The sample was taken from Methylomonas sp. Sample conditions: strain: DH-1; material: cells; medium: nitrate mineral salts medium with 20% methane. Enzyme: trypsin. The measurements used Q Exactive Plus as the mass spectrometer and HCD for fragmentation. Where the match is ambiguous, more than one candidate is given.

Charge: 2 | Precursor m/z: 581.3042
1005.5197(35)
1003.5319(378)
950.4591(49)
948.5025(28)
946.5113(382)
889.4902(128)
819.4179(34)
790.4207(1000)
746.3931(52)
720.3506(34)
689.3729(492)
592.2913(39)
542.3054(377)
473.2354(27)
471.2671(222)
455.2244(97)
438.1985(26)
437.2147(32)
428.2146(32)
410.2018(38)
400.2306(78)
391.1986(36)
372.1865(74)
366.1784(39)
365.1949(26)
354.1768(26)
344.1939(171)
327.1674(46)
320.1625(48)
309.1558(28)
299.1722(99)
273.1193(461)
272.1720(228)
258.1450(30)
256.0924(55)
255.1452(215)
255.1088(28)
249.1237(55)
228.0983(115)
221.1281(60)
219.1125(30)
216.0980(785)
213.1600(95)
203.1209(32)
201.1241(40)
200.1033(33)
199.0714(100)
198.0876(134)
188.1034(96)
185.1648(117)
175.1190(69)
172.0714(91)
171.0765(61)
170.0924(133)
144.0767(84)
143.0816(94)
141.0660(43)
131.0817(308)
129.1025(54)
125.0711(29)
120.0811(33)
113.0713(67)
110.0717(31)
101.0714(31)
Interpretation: [Carbamidomethyl]-TGGVTFAAQPR - likely
Observed mass: 1160.594 Da
Marked peaks: 101.0714 imm Q | 120.0811 imm F | 131.0817 a1 | 143.0816 internal AA | 175.1190 y1 | 188.1034 a2 | 198.0876 b2-18 | 200.1033 internal AQ | 201.1241 internal VT | 216.0980 b2 | 219.1125 internal FA | 221.1281 internal TF-28 | 249.1237 internal TF | 255.1088 b3-18 | 255.1452 y2-17 | 258.1450 internal GVT | 272.1720 y2 | 273.1193 b3 | 320.1625 internal TFA | 344.1939 a4 | 354.1768 b4-18 | 372.1865 b4 | 391.1986 internal TFAA | 400.2306 y3 | 455.2244 b5-18 | 471.2671 y4 | 473.2354 b5 | 542.3054 y5 | 689.3729 y6 | 790.4207 y7 | 889.4902 y8 | 946.5113 y9 | 1003.5319 y10